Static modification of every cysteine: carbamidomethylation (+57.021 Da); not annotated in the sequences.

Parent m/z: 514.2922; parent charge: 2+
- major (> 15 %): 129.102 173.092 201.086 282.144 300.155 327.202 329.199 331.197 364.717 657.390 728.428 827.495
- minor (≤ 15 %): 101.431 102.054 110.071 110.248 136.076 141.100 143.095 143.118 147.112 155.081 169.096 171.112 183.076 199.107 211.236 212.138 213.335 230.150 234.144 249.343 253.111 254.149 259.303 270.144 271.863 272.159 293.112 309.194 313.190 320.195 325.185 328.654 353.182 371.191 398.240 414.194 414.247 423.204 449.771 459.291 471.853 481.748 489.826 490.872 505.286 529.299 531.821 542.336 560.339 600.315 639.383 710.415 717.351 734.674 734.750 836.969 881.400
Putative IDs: {"EAVAPTKPSK": 0.99}
Modifications: none
Formula: C45H78N12O15
Precursor mass error: -1.1 ppm
Bonds covered: 9 of 9
Organism: Homo sapiens
Order not fixed by the main ion series: none
Labelled peaks:
y(1)	147.112
y(2)	234.144
y(3)	331.197
y(4)	459.291
y(5)	560.339
y(6)	657.390
y(6)++	329.199
y(7)	728.428
y(7)++	364.717
y(8)	827.495
y(8)++	414.247
y(9)++	449.771
b(2)	201.086
b(3)	300.155
b(4)	371.191
y(1)-H2O	129.102
y(3)-H2O	313.190
y(6)-H2O	639.383
y(6)-H2O++	320.195
y(7)-H2O	710.415
b(2)-H2O	183.076
b(3)-H2O	282.144
b(4)-H2O	353.182
a(1)	102.054
a(2)	173.092
a(3)	272.159
p-H2O++	505.286
internal AP-CO	141.100
internal AV-CO	143.118
internal AP	169.096
internal AV	171.112
internal PT	199.107
internal TK-H2O	212.138
internal TK	230.150
internal APT	270.144
internal PTK	327.202
internal APTK	398.240

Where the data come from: The sample comes from Homo sapiens. Fragmentation type: HCD.